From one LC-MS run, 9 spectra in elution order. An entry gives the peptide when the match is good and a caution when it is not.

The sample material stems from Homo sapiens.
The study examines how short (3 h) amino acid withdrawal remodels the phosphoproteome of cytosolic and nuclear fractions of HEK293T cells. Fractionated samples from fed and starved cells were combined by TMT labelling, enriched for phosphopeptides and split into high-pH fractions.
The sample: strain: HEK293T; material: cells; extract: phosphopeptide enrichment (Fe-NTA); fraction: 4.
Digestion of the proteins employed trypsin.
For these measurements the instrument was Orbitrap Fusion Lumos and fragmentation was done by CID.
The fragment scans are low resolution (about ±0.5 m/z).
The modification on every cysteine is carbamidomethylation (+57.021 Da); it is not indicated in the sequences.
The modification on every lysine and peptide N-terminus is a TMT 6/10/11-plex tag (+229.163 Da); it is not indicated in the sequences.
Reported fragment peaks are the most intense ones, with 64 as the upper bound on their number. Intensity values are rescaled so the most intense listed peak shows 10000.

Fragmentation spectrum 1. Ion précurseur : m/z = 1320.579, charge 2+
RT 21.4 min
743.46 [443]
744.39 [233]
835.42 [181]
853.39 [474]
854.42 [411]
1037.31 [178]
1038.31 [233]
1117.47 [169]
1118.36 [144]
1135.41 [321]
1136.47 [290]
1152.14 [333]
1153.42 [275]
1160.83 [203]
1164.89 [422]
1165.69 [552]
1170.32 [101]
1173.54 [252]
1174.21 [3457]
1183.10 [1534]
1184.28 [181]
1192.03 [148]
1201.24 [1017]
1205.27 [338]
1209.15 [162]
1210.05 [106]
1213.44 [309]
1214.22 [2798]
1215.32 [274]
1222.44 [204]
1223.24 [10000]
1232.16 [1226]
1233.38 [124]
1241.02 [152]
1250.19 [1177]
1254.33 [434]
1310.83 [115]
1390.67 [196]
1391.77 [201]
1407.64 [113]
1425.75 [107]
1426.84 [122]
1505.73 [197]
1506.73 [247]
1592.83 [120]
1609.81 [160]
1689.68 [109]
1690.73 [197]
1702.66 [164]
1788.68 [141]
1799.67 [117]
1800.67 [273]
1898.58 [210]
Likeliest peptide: RKPS[Phospho]TS[Phospho]DDSDS[Phospho]NFEK (25%); or RKPS[Phospho]T[Phospho]SDDSDS[Phospho]NFEK (25%); or RKPST[Phospho]S[Phospho]DDSDS[Phospho]NFEK (15%); or RKPS[Phospho]TS[Phospho]DDS[Phospho]DSNFEK (10%)
The fragments leave the site open.
Observed mass: 2639.143 Da
Interpreted peaks (best match):
1135.41 → y7
1250.19 → y8 +D
1800.67 → y12
743.46 → b2 +RK
835.42 → y5-H3PO4
1702.66 → y12-H3PO4
1799.67 → y13-H3PO4
1407.64 → b8-H3PO4
1609.81 → b10-H3PO4
744.39 → b2 iso1
1136.47 → y7 iso1

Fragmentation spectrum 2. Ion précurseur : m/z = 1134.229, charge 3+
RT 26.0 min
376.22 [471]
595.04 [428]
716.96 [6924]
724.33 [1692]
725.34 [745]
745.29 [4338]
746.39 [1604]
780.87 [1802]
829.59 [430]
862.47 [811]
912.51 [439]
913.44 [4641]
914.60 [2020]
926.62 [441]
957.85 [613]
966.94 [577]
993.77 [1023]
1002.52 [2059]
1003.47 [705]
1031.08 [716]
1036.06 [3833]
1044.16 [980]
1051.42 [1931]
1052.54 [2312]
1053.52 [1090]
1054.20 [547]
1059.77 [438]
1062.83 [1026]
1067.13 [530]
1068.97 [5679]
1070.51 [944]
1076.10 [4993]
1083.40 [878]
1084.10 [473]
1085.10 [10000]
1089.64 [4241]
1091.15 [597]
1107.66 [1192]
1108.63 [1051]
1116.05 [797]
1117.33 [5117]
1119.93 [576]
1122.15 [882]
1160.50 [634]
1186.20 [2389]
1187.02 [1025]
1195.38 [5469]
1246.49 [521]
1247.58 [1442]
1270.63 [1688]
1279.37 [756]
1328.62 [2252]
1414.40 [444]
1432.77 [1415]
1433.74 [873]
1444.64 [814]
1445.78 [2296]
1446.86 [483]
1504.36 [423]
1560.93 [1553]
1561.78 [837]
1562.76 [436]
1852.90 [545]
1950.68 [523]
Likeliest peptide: TEIKEEEDQPSTSATQSS[Phospho]PAPGQSK selected as M+1 (90%)
Formula: C131[13C]12H235N33[15N]3O56P
Protein: Histone acetyltransferase p300 (EP300, Q09472)
Observed mass: 3399.665 Da (M+1 peak)
Residues whose order the peaks leave open: T1-I3, K4-E5, E7-D8, S11-S13, T15-Q16, P19-A20, P21-S24
Interpreted peaks:
376.22 → y1 +K
745.29 → y5
913.44 → y7 +PA
1414.40 → y22++
1059.77 → b5
595.04 → b6++ +E
1432.77 → b8 +ED
716.96 → b8++
1560.93 → b9 +Q
780.87 → b9++
829.59 → b10++ +P
966.94 → b13++ +STS
1002.52 → b14++ +A
1117.33 → b16++ +TQ
1160.50 → b17++ +S
1328.62 → b20++ +S[Phospho]PA
1122.15 → y20-H3PO4++
912.51 → b4-H2O
993.77 → b14-H2O++
1044.16 → b15-H2O++
1195.38 → b18-H3PO4++
1279.37 → b20-H3PO4++
746.39 → y5 iso1
914.60 → y7 iso1
1433.74 → b8 iso1
1561.78 → b9 iso1

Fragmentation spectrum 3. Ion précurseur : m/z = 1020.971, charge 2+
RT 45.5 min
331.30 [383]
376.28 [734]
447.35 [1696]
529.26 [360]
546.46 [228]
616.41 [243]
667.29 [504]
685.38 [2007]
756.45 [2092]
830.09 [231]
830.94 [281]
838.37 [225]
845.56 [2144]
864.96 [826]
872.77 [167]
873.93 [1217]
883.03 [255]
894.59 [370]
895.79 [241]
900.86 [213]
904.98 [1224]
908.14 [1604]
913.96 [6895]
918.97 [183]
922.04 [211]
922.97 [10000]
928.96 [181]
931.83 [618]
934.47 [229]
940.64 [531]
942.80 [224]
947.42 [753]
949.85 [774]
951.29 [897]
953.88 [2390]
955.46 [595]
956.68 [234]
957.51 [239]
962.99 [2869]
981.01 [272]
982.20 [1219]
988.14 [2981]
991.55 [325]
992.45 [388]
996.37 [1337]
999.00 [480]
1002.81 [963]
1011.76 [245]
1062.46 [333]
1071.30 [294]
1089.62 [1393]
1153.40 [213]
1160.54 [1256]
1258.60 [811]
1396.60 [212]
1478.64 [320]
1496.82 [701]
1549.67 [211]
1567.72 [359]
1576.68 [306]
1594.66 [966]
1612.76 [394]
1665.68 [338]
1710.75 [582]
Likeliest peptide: TPTSS[Phospho]PAS[Phospho]S[Phospho]PLVAK (95%)
Formula: C74[13C]8H142N17[15N]2O34P3
Protein: Ribosomal RNA processing protein 1 homolog B (RRP1B, Q14684)
Observed mass: 2039.927 Da
Residues whose order the peaks leave open: P2-S4, P6-A7, P10-L11
Interpreted peaks:
376.28 → y1 +K
447.35 → y2 +A
546.46 → y3 +V
756.45 → y5 +PL
1258.60 → y9
1710.75 → y13
331.30 → b1 +T
616.41 → b4 +PTS
951.29 → b7 +S[Phospho]PA
1594.66 → b12
1665.68 → b13 +A
992.45 → y7-H3PO4
1160.54 → y9-H3PO4
1612.76 → y13-H3PO4
685.38 → b5-H3PO4
1496.82 → b12-H3PO4
1576.68 → b12-H2O
1567.72 → b13-H3PO4

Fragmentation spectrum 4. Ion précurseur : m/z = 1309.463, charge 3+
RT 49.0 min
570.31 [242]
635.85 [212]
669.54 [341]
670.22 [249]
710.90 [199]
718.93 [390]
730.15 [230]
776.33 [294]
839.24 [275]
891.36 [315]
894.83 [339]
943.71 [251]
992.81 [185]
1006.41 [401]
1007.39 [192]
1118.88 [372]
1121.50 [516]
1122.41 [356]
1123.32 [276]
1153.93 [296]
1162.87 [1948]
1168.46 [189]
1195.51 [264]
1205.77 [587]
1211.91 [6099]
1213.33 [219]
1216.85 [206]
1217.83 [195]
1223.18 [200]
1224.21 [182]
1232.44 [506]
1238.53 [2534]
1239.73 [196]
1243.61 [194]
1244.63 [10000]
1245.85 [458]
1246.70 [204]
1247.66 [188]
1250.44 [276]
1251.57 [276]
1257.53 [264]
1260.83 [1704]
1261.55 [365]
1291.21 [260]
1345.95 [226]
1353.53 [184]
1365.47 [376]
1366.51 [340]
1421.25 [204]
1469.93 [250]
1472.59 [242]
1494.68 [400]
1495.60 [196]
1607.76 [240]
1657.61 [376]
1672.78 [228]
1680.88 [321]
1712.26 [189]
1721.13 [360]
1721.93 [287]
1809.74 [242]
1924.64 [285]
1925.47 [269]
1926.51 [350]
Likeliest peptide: GFINDDDDEDEGEEDEGS[Phospho]DS[Phospho]GDS[Phospho]EDDVGHK (80%)
Observed mass: 3925.367 Da
Interpreted peaks:
570.31 → y3 +GHK
669.54 → y4 +V
1195.51 → y8
1216.85 → y19++
891.36 → b6
1006.41 → b7 +D
1121.50 → b8 +D
1250.44 → b9 +E
1365.47 → b10 +D
1494.68 → b11 +E
1809.74 → b14 +GEE
1924.64 → b15 +D
718.93 → y11-H3PO4++
1007.39 → b7 iso1
1122.41 → b8 iso1
1495.60 → b11 iso1
1925.47 → b15 iso1

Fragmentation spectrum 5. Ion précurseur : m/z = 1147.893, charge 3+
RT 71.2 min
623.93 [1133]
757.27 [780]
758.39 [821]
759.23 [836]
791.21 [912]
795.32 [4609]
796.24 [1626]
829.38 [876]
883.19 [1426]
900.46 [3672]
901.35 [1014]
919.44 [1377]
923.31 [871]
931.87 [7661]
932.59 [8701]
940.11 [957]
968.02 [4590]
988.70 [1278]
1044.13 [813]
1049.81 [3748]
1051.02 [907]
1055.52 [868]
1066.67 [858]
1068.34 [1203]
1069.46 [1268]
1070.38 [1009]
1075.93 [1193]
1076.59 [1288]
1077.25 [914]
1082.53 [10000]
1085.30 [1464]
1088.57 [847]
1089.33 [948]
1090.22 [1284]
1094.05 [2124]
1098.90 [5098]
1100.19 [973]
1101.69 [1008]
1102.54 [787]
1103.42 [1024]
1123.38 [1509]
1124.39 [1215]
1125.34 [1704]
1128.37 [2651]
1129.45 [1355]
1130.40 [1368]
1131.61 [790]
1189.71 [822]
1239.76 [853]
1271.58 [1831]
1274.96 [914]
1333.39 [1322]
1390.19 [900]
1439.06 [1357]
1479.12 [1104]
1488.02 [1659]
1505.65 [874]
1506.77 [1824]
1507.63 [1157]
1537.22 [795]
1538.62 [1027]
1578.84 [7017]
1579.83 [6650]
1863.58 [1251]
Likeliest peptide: VAESAAAAPQGGPELPPSPAS[Phospho]PPEQPPAPEER selected as M+1 (70%); or VAESAAAAPQGGPELPPS[Phospho]PASPPEQPPAPEER selected as M+1 (15%)
The fragments leave the site open.
Protein: PWWP domain-containing protein 2A (PWWP2A, Q96N64)
Observed mass: 3440.657 Da (M+1 peak)
Interpreted peaks (best match):
795.32 → y7
923.31 → y8 +Q
623.93 → y11++ +PPE
931.87 → y17++
988.70 → y18++ +L
1101.69 → y20++ +PE
1130.40 → y21++ +G
1271.58 → y24++ +PQG
758.39 → b6
829.38 → b7 +A
900.46 → b8 +A
1239.76 → b12
1578.84 → b15 +PEL
1044.13 → y19-H2O++
1274.96 → b25-H3PO4++
883.19 → y16++ or y17-H3PO4++
796.24 → y7 iso1
901.35 → b8 iso1
1579.83 → b15 iso1

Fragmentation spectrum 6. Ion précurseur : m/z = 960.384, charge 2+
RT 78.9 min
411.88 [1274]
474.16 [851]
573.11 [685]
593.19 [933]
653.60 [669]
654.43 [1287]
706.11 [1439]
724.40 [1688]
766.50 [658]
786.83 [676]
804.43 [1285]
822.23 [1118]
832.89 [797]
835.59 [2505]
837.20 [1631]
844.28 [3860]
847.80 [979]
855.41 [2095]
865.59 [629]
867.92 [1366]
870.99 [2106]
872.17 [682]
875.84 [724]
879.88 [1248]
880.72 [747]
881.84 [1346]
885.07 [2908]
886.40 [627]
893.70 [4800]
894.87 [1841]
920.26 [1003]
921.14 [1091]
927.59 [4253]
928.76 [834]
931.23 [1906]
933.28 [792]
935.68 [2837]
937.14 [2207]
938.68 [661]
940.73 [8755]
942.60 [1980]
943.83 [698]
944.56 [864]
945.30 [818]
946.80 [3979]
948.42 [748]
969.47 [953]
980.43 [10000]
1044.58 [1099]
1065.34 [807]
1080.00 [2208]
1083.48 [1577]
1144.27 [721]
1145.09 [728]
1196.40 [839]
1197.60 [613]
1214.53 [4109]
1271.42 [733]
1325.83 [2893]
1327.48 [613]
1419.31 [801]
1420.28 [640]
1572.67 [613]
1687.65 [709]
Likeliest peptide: FSEMMNNMGGDEDVD (90%)
Formula: C74[13C]4H119N18[15N]O31S3
Protein: Prostaglandin E synthase 3 (PTGES3, Q15185)
Observed mass: 1918.753 Da
Residues whose order the peaks leave open: F1-E3, G10-E12, V14-D15
Interpreted peaks:
706.11 → y7
837.20 → y8 +M
1065.34 → y10 +NN
1196.40 → y11 +M
1327.48 → y12 +M
593.19 → b3 +FSE
724.40 → b4 +M
855.41 → b5 +M
969.47 → b6 +N
1083.48 → b7 +N
1214.53 → b8 +M
1271.42 → b9 +G
1572.67 → b12 +GDE
1687.65 → b13 +D
933.28 → y9-H2O

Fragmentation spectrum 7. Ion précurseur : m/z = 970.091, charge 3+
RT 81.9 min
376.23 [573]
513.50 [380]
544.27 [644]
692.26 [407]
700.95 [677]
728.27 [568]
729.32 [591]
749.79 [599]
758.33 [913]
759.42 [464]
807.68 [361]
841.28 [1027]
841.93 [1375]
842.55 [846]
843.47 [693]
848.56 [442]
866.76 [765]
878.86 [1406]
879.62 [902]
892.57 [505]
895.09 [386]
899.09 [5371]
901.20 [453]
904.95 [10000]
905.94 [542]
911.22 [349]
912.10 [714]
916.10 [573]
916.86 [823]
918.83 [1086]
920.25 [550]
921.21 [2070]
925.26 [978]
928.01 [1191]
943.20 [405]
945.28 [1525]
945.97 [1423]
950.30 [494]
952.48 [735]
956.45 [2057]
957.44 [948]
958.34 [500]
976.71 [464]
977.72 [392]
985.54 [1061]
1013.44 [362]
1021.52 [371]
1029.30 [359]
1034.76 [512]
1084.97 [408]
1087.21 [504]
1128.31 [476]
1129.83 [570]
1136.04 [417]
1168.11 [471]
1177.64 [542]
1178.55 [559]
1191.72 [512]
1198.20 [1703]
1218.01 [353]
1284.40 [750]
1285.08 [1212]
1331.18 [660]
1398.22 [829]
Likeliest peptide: VLSQALN[Deamidated]GDS[Phospho]DS[Phospho]EDMLNSEHK (90%)
Formula: C108[13C]8H190N28[15N]2O50P2S
Protein: Bromodomain and WD repeat-containing protein 1 (BRWD1, Q9NSI6)
Observed mass: 2907.251 Da
Residues whose order the peaks leave open: V1-A5, N7-G8, D9-D11, S12-D14, M15-N17, S18-E19
Interpreted peaks:
376.23 → y1 +K
729.32 → y4 +SEH
544.27 → y7++ +MLN
749.79 → y10++ +S[Phospho]ED
728.27 → b5
841.28 → b6 +L
1013.44 → b8 +N[Deamidated]G
1198.20 → b19++
700.95 → y10-H3PO4++
758.33 → y11-H3PO4++
841.93 → y12-H3PO4++
899.09 → y13-H3PO4++
1084.97 → b18-H3PO4++
1218.01 → b20-H3PO4++
928.01 → b15-H3PO4++ or y14-H3PO4++
956.45 → y6 or b7
985.54 → y15-H3PO4++ or a8

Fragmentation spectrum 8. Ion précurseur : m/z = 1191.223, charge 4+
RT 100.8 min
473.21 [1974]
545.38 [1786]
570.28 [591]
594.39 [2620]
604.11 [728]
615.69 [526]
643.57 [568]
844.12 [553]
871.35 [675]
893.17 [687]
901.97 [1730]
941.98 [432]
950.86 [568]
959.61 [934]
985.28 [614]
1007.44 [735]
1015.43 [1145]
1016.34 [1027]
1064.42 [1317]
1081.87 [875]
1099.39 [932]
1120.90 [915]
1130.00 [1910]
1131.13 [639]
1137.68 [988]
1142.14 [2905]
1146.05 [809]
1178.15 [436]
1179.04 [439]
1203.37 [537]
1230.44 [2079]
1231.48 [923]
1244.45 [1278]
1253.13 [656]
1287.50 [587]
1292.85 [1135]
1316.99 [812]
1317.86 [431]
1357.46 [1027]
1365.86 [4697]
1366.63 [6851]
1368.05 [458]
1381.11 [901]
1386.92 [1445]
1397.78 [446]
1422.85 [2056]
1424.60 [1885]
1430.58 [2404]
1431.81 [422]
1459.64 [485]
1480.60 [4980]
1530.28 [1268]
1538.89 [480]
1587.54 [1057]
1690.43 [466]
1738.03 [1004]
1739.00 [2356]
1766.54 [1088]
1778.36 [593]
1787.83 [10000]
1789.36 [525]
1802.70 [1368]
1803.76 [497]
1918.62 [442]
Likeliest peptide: FSEM[Oxidation]MNNMGGDEDVDLPEVDGADDDSQDS[Phospho]DDEKMPDLE selected as M+1 (40%); or FSEM[Oxidation]MNNMGGDEDVDLPEVDGADDDS[Phospho]QDSDDEKMPDLE selected as M+1 (30%); or FSEMM[Oxidation]NNMGGDEDVDLPEVDGADDDSQDS[Phospho]DDEKMPDLE selected as M+1 (25%)
The fragments leave the site open.
Protein: Prostaglandin E synthase 3 (PTGES3, Q15185)
Observed mass: 4760.863 Da (M+1 peak)
Interpreted peaks (best match):
473.21 → y4
604.11 → y5 +M
1081.87 → y16++
1146.05 → y18++ +GA
1203.37 → y19++ +D
1253.13 → y20++ +V
1365.86 → y22++ +PE
1422.85 → y23++ +L
1587.54 → y26++ +DVD
1738.03 → y29++ +GDE
1766.54 → y30++ +G
871.35 → b5
985.28 → b6 +N
1099.39 → b7 +N
1230.44 → b8 +M
1287.50 → b9 +G
1459.64 → b11 +GD
1802.70 → b14 +EDV
901.97 → b14++
959.61 → b15++ +D
1064.42 → b17++ +LP
1316.99 → y22-H3PO4++
1244.45 → y20-NH3++ or y20-H2O++
1231.48 → b8 iso1
1803.76 → b14 iso1

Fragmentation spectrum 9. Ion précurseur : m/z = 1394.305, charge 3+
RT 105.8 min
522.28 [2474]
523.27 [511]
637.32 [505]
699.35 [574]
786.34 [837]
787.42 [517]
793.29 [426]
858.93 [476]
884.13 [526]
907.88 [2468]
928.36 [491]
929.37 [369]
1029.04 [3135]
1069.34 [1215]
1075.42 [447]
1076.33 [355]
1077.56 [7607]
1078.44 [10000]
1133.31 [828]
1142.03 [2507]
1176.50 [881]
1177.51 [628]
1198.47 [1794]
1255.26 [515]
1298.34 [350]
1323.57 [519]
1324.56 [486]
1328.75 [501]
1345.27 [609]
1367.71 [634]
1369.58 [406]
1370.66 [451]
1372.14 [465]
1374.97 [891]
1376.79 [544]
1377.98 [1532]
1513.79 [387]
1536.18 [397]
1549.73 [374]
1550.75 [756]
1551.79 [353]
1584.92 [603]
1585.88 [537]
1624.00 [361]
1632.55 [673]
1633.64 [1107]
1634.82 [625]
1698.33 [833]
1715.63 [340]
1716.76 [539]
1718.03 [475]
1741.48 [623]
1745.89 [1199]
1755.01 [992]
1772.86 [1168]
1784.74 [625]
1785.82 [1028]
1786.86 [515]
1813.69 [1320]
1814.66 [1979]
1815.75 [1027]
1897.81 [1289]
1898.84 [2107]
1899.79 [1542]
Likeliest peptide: NLELSPEGEEQESLLQPDQPS[Phospho]PEFTFQYDPSYR selected as M+2 (85%)
Formula: C179[13C]4H270N42[15N]O67P
Protein: G-protein coupled receptor-associated sorting protein 2 (GPRASP2, Q96D09)
Observed mass: 4179.893 Da (M+2 peak)
Residues whose order the peaks leave open: N1-L4, P6-G8, E10-L14, D18-Q19, P22-E23, Q27-Y28, P30-R33
Interpreted peaks:
522.28 → y4
637.32 → y5 +D
928.36 → y7 +QY
1075.42 → y8 +F
1176.50 → y9 +T
1323.57 → y10 +F
1549.73 → y12 +PE
1716.76 → y13 +S[Phospho]
1813.69 → y14 +P
1029.04 → y16++ +DQ
1077.56 → y17++ +P
699.35 → b4
786.34 → b5 +S
1069.34 → b8 +PEG
1198.47 → b9 +E
1784.74 → b14
1897.81 → b15 +L
1715.63 → y14-H3PO4
1377.98 → y23-H3PO4++
523.27 → y4 iso1
787.42 → b5 iso1
929.37 → y7 iso1
1076.33 → y8 iso1
1177.51 → y9 iso1
1324.56 → y10 iso1